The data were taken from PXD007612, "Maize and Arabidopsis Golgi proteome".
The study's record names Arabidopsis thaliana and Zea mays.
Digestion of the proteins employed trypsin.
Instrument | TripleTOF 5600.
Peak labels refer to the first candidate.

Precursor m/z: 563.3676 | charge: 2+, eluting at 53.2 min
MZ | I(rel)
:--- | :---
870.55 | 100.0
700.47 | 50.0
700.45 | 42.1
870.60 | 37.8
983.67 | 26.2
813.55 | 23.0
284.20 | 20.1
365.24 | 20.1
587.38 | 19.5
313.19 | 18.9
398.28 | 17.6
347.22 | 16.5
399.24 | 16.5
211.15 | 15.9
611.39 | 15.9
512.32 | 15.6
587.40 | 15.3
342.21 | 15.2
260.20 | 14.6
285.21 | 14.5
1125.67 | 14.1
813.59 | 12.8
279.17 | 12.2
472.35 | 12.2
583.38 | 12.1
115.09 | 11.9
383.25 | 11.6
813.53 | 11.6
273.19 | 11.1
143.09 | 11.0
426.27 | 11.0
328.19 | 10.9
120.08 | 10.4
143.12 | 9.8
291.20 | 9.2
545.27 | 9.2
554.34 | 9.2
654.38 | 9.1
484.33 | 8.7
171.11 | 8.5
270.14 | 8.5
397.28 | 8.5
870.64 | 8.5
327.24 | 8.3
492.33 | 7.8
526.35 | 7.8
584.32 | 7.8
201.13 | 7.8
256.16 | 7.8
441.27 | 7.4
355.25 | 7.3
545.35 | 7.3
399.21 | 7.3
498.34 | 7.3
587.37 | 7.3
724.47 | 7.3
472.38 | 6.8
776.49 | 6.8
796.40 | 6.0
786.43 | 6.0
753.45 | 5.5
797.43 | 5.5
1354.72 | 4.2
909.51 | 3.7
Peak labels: 260.20 y2, 472.35 y4, 587.38 y5, 700.45 y6, 813.55 y7, 870.55 y8, 983.67 y9, 492.33 y9(2+), 143.09 b2, 256.16 b3, 313.19 b4, 426.27 b5, 654.38 b7, 398.28 y7-H2O(2+), 554.34 precursor-H2O(2+), 284.20 internal IGI, 328.19 internal DIV, 342.21 internal IID, 397.28 internal IGII
Peptide: AAIGIIDIVLK (0.99)
Formula: C53H96N12O14; Calculated mass: 1124.7169 Da; Precursor mass error: +3.3 ppm; Intensity explained: 43%; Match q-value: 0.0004; Measured neutral mass: 1124.721 Da; Order not fixed by the main ion series: I8-V9, L10-K11